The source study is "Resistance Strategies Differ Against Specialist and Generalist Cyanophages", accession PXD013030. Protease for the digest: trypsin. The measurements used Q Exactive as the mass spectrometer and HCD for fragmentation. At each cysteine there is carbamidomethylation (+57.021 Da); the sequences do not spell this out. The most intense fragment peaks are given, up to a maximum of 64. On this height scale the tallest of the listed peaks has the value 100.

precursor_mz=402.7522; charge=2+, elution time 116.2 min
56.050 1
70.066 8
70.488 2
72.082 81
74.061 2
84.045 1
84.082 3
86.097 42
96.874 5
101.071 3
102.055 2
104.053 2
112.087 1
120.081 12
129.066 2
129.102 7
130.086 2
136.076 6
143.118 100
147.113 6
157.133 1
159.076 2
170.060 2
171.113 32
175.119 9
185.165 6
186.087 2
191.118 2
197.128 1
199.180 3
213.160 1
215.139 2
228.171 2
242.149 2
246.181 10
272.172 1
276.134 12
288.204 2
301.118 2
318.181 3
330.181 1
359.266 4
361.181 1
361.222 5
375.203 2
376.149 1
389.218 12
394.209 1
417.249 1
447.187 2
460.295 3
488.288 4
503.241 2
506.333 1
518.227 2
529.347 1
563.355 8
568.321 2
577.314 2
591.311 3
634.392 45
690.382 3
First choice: AVAGFLVK
Reliability: confident
Molecular formula: C39H65N9O9 | Precursor mass error: -0.8 ppm | Explained intensity: 81% | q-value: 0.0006
Peaks accounted for: 72.082 is Imm-V, 84.082 is Imm-K-NH3, 86.097 is Imm-L/I, 101.071 is internal-AG-CO, 120.081 is Imm-F, 129.066 is internal-AG, 129.102 is y1-H2O+, 130.086 is y1-NH3+, 143.118 is a2+, 147.113 is y1+, 171.113 is b2+, 185.165 is internal-LV-CO, 213.160 is internal-LV, 228.171 is y2-H2O+, 242.149 is b3+, 246.181 is y2+, 276.134 is internal-AGF, 318.181 is internal-GFL, 359.266 is y3+, 375.203 is internal-VAGF, 389.218 is internal-AGFL, 417.249 is internal-GFLV, 506.333 is y4+, 563.355 is y5+, 634.392 is y6+